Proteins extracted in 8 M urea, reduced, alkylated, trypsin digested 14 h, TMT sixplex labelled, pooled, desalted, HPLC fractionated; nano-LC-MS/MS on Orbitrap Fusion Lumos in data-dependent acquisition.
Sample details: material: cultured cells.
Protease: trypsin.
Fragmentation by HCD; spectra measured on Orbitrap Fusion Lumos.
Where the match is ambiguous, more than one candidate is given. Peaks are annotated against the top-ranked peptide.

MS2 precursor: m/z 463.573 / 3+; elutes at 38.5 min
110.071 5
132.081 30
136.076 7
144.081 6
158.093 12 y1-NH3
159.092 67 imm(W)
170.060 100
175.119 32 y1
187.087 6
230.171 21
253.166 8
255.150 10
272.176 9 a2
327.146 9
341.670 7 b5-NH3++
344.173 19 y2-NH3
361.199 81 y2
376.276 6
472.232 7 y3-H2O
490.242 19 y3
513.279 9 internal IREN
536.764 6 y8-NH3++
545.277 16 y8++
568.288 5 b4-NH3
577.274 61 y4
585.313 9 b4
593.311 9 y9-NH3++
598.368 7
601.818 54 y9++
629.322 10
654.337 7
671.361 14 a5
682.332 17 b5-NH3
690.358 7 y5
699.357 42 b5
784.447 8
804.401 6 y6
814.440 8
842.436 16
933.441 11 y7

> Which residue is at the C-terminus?
R = arginine.

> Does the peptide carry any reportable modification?
None to report.

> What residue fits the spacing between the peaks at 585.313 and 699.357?
The match is asparagine (N): gap 114.044, residue mass 114.043.

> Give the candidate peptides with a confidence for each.
  WIRENISEWR (prob. 99%)

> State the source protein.
Ribose-phosphate pyrophosphokinase 1 (PRPS1, P60891), residues 154 to 163.

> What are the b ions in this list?
b4 and b5.